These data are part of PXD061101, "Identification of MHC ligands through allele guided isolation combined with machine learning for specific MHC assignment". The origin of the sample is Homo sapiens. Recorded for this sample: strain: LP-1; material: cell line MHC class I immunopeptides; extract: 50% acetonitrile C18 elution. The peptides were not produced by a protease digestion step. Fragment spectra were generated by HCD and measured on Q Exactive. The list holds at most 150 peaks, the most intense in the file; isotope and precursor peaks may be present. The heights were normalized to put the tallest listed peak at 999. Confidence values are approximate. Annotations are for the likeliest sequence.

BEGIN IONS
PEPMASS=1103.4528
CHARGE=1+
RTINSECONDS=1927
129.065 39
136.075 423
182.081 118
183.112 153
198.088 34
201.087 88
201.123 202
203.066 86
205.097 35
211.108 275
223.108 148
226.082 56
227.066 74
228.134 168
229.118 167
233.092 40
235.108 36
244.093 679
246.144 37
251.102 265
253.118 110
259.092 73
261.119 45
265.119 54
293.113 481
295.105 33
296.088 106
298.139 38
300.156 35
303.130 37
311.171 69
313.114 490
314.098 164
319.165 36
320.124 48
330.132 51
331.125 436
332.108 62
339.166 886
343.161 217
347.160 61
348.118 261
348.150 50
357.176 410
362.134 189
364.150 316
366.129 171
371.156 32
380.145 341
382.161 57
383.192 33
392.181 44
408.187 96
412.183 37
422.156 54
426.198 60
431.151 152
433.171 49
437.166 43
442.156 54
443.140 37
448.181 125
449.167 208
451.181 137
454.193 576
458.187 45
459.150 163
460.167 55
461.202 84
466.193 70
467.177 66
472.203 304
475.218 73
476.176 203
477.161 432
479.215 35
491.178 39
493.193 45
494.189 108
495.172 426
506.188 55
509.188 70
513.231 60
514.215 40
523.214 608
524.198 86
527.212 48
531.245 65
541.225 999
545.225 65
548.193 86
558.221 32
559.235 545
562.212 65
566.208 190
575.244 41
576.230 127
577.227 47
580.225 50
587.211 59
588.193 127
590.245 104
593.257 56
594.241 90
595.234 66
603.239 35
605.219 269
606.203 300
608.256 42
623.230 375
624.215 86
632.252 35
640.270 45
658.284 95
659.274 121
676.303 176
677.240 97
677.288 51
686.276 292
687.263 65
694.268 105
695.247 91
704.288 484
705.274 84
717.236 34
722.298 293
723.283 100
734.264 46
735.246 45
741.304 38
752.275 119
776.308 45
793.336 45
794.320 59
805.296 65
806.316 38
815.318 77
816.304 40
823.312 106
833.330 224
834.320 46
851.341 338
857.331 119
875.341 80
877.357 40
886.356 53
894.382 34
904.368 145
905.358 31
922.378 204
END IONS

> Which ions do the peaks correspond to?
182.081 y1
253.118 y2
382.161 y3
545.225 y4
632.252 y5
875.341 y7
229.118 b2
357.176 b3
472.203 b4
559.235 b5
722.298 b6
851.341 b7
922.378 b8
235.108 y2-H2O
364.150 y3-H2O
527.212 y4-H2O
857.331 y7-H2O
454.193 b4-H2O
541.225 b5-H2O
704.288 b6-H2O
705.274 b6-NH3
833.330 b7-H2O
834.320 b7-NH3
904.368 b8-H2O
905.358 b8-NH3
201.123 a2
894.382 a8
313.114 internal QDS-H2O
331.125 internal QDS
343.161 internal VQD
348.118 internal DSY-H2O
362.134 internal SYE-H2O
366.129 internal DSY
380.145 internal SYE
451.181 internal SYEA
494.189 internal QDSY
495.172 internal DSYE
136.075 imm Y

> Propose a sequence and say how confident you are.
EVQDSYEAY
Match probability: 99%
Other possibilities: none

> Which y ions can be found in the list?
y1, y2, y3, y4, y5 and y7.